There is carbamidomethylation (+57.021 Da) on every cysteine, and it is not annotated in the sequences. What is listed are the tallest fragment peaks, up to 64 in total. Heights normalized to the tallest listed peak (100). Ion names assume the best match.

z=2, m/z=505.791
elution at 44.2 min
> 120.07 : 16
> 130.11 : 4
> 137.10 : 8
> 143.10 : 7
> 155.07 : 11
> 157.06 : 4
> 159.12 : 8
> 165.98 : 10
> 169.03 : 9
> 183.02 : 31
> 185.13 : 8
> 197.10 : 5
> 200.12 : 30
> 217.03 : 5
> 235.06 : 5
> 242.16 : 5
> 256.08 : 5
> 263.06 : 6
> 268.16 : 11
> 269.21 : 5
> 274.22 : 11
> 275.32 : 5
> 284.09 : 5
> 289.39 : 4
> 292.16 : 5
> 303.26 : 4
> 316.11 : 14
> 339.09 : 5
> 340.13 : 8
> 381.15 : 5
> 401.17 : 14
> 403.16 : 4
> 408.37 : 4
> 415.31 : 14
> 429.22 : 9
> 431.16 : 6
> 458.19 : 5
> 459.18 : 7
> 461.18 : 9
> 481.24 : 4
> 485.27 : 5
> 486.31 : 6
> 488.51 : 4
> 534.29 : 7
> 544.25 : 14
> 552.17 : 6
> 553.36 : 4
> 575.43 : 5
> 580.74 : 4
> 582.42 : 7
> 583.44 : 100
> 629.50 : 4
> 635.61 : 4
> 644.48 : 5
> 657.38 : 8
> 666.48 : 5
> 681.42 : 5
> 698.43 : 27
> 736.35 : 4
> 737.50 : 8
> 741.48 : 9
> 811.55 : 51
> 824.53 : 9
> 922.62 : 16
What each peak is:
120.07 F immonium
137.10 y1-H2O
155.07 y1
183.02 b2-NH3
200.12 b2
268.16 y2
415.31 y3
486.31 y4
583.44 y5
681.42 y6-NH3
698.43 y6
811.55 y7
922.62 y8-NH3
Interpretation: AQLDPAFIK[Label:13C(6)15N(2)], 99%
PTMs: a heavy SILAC label on K9; Calculated mass: 1009.5688 Da; Explained intensity: 50%; Bonds covered: 7 of 8; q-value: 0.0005

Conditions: The sample was obtained from Homo sapiens. Peptides were produced with trypsin as the protease. The peptide ions were fragmented by HCD; the mass spectrometer was Orbitrap Ascend. Fragments were measured at unit resolution, so match them within 0.5 m/z.